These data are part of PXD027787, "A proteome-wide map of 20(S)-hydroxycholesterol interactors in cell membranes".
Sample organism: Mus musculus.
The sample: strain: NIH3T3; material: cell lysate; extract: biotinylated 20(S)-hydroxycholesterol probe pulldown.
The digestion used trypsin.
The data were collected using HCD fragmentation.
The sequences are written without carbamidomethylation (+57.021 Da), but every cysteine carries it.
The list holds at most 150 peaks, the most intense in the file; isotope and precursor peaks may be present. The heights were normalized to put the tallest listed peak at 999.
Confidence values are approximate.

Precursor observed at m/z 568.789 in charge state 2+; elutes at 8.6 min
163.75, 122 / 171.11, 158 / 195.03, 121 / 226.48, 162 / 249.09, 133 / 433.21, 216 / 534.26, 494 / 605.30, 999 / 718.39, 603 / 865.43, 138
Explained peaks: [(433.21, "y4"), (534.26, "y5"), (605.30, "y6"), (718.39, "y7"), (865.43, "y8"), (171.11, "b2"), (249.09, "TM(ox) internal")]
First choice: VATM(ox)LATGSNR (high)
Chemical formula: C45H81N15O17S | Calculated monoisotopic mass: 1135.5656 Da | Explained intensity: 87% | Source protein: Growth hormone-inducible transmembrane protein (Ghitm, Q91VC9) | Protein positions: 334-344 | Observed mass: 1135.563 Da | Residues whose order the peaks leave open: V1-A2, G8-R11